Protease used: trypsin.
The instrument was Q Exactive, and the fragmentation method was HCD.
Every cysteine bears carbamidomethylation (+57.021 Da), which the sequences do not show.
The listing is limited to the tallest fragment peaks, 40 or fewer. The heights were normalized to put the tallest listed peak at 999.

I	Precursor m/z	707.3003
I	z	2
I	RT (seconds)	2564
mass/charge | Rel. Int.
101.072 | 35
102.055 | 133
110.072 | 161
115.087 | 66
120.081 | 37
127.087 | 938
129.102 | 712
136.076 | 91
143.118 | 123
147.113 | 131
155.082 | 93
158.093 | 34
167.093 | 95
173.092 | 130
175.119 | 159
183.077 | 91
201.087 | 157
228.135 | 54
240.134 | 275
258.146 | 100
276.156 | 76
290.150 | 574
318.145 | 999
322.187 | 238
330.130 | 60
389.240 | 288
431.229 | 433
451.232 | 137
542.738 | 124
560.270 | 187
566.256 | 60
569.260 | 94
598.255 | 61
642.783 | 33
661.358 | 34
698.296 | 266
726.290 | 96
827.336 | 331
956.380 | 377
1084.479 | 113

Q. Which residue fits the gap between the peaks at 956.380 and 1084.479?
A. The gap comes to 128.099. The residue that fits is lysine (K), residue mass 128.095.

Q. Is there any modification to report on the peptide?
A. The answer is no.

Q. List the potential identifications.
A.
1) EAEKETCDEFR (near certain, 99%)

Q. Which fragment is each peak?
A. {"a(1)": 102.055, "immonium F": 120.081, "y(1)-NH3": 158.093, "a(2)": 173.092, "y(1)": 175.119, "b(2)-H2O": 183.077, "b(2)": 201.087, "y(2)": 322.187, "b(3)": 330.130, "y(3)": 451.232, "y(8)²⁺": 542.738, "y(4)": 566.256, "b(5)-H2O": 569.260, "y(9)-H2O²⁺": 598.255, "y(10)²⁺": 642.783, "precursor-H2O²⁺": 698.296, "y(5)": 726.290, "y(6)": 827.336, "y(7)": 956.380, "y(8)": 1084.479}